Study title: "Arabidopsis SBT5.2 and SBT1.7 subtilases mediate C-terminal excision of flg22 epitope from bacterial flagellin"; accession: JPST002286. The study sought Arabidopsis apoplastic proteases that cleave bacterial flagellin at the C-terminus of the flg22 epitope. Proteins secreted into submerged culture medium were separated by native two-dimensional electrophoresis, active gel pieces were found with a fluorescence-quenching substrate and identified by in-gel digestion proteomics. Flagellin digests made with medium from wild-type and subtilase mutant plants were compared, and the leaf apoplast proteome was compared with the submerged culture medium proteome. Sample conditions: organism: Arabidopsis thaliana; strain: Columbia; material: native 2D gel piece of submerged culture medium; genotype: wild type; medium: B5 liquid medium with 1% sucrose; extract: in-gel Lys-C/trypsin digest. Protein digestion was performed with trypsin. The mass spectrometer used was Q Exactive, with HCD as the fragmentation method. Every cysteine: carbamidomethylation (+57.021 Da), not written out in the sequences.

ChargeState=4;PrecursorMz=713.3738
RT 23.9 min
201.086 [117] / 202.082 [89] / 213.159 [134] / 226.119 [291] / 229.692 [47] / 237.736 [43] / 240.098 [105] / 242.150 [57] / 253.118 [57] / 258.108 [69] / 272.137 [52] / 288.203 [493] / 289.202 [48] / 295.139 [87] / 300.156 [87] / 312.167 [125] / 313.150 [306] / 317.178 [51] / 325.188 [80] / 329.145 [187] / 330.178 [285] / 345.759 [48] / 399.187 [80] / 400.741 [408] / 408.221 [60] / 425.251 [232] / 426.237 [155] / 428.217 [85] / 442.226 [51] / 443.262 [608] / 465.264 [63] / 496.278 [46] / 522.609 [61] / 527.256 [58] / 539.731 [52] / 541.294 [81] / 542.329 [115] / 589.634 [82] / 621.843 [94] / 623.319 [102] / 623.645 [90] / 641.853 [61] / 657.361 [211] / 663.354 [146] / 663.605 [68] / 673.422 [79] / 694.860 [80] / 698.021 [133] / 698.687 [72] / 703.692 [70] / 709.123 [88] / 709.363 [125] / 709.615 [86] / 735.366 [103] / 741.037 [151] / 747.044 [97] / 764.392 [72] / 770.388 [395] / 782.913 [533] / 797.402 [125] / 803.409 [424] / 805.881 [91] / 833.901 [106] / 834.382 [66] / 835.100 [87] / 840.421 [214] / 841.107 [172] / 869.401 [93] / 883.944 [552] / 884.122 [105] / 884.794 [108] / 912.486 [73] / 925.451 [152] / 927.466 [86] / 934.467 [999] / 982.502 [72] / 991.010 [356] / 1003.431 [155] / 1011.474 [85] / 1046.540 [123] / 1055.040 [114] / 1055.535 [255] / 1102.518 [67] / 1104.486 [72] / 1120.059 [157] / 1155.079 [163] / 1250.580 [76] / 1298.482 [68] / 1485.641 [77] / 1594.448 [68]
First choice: SNKIVAEQLTSDHNAALEEVRQELR 0.99
Theoretical neutral mass: 2849.4631 Da; Precursor error: +1.0 ppm; Share of listed intensity explained: 66%; Bonds covered: 15 of 24; Measured neutral mass: 2849.466 Da; Order taken from the database: S1-N2, A6-E7, S11-D12, H13-N14, L17-E18, V20-E23, L24-R25
Explained peaks:
- 201.09: internal AE
- 202.08: b2
- 213.16: internal IV
- 240.10: internal EQ-H2O
- 242.15: internal QL
- 258.11: internal EQ
- 288.20: y2
- 300.16: internal VAE
- 312.17: b3-H2O
- 313.15: b3-NH3
- 329.15: internal AEQ
- 330.18: b3
- 400.74: y6++
- 425.25: b4-H2O
- 426.24: b4-NH3
- 428.22: internal VAEQ
- 442.23: internal AEQL
- 443.26: b4
- 465.26: y7++
- 542.33: b5
- 589.63: y15+++
- 621.84: y10++
- 623.32: y16+++
- 657.36: y11++
- 703.69: y18+++
- 709.12: precursor-NH3++++
- 770.39: y20+++
- 782.91: y13++
- 803.41: y21+++
- 840.42: b16++
- 841.11: y22+++
- 883.94: y15++
- 912.49: y7-NH3
- 934.47: y16++
- 982.50: y17-NH3++
- 991.01: y17++
- 1055.04: y18++
- 1055.54: y18++ iso1
- 1155.08: y20++